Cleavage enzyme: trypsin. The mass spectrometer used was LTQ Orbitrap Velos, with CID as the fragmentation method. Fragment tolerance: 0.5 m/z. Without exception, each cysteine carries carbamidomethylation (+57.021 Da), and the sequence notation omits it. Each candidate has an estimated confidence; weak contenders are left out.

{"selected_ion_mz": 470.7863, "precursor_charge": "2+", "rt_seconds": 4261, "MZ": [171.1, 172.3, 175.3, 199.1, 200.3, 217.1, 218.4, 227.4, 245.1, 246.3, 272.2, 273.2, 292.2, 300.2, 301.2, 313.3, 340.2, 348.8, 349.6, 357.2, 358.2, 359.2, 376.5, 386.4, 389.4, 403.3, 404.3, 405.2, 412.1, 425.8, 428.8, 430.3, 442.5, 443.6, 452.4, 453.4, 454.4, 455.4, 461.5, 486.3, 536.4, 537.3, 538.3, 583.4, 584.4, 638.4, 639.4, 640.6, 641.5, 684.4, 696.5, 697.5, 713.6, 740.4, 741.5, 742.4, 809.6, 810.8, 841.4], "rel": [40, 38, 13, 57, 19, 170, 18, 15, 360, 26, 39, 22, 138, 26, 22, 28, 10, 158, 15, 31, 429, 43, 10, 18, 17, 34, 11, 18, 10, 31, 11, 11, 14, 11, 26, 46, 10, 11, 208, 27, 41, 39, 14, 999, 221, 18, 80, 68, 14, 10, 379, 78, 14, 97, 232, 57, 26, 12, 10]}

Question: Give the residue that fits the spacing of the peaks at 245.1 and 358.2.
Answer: The peaks are 113.1 apart, matching leucine or isoleucine (L/I) with residue mass 113.1.

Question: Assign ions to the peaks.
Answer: 217.1 a2, 245.1 b2, 292.2 y5++, 348.8 y6++, 358.2 b3, 359.2 b3 M+1, 461.5 precursor-H2O++, 486.3 y4, 583.4 y5, 584.4 y5 M+1, 696.5 y6, 697.5 y6 M+1, 809.6 y7

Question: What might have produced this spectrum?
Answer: MLLPPLTR
P(correct): 99%

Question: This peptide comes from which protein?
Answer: Porin (MXAN_5855, Q1D031), residues 139 to 146.

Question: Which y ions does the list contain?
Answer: y4, y5, y6 and y7.

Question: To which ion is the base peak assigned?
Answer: m/z 583.4: y5, the last 5 residues (PPLTR), charge 1+.